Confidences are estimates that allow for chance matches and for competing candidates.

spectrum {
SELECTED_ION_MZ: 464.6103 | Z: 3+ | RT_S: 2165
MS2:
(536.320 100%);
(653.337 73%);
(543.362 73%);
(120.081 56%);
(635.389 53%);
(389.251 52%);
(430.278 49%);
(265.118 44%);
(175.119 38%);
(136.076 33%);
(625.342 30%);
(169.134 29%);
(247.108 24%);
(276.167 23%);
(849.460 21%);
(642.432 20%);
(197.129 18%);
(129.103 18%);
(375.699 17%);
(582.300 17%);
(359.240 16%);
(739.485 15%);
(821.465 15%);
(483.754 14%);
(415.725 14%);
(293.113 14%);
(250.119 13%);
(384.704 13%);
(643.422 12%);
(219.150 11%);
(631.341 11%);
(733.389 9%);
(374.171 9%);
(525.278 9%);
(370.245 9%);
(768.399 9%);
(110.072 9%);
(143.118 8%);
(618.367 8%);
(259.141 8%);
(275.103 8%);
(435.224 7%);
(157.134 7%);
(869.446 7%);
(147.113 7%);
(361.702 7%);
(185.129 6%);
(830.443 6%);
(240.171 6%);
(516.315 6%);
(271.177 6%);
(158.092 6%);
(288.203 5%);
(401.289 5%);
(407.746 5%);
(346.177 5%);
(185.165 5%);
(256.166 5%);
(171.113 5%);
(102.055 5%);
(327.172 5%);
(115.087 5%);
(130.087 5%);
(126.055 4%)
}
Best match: GVRPDGAPVLAALR
Match confidence: confident
Other contenders: n/a
PTMs: none
Precursor error: +3.3 ppm
Intensity explained: 40%
Bonds covered: 10 of 13
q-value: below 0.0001
Observed mass: 1390.809 Da
Matched peaks:
a2	129.103
y1-NH3	158.092
y1	175.119
LAA internal	256.166
y2-NH3	271.177
y2	288.203
b7²⁺	327.172
y3	359.240
y7²⁺	370.245
b8²⁺	375.699
y4	430.278
b5	525.278
y5	543.362
b6	582.300
y12²⁺	618.367
a7	625.342
y6	642.432
b7	653.337
y7	739.485
a9	821.465
b9	849.460

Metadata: Biological source: Burkholderia sp. H5.7(2011). Conditions of this sample: strain: SRS-46; genome: SAMN08567954; material: cells; treatment: uranyl nitrate; dose: 1000 µM uranium; time: 1 day; medium: 4 M medium with 0.04% yeast extract. The proteins were cleaved with trypsin. Tandem mass spectra were obtained on Q Exactive.